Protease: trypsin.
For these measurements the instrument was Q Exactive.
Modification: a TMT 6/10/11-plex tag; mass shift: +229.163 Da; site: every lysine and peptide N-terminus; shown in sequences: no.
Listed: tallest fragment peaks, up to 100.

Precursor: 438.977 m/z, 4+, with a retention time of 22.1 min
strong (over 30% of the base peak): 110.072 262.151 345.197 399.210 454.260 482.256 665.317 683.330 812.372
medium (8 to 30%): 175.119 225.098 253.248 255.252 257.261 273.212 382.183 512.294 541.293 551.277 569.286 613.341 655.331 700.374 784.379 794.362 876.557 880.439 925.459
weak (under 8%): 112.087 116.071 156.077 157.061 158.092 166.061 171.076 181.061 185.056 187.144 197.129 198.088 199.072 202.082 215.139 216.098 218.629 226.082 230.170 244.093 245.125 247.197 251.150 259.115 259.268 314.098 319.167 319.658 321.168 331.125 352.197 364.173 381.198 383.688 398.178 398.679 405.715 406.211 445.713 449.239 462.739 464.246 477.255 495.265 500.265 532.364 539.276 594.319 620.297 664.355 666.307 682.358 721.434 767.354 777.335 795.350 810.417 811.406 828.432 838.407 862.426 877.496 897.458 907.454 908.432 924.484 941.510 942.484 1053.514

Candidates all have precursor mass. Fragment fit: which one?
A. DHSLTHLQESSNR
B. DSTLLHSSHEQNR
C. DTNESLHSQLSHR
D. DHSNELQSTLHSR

Final answer: D, DHSNELQSTLHSR.

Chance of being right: 99%
Annotated peaks:
175.12  y1
262.15  y2
399.21  y3
512.29  y4
613.34  y5
700.37  y6
828.43  y7
941.51  y8
345.20  b1
482.26  b2
569.29  b3
683.33  b4
812.37  b5
925.46  b6
1053.51  b7
158.09  y1-NH3
245.13  y2-NH3
381.20  y3-H2O
382.18  y3-NH3
495.27  y4-NH3
682.36  y6-H2O
810.42  y7-H2O
811.41  y7-NH3
405.72  y7-H2O++
406.21  y7-NH3++
924.48  y8-NH3
464.25  b2-H2O
551.28  b3-H2O
665.32  b4-H2O
666.31  b4-NH3
794.36  b5-H2O
795.35  b5-NH3
398.18  b5-NH3++
907.45  b6-H2O
908.43  b6-NH3
454.26  a2
541.29  a3
784.38  a5
897.46  a6
187.14  int(TL-CO)
197.13  int(TL-H2O)
198.09  int(QS-H2O)
202.08  int(SN)
215.14  int(TL)
216.10  int(QS)
225.10  int(HS)
226.08  int(NE-H2O)
244.09  int(NE)
251.15  int(LH)
331.13  int(SNE)
352.20  int(TLH)
110.07  immonium H
112.09  immonium R-NH3
230.17  whole tag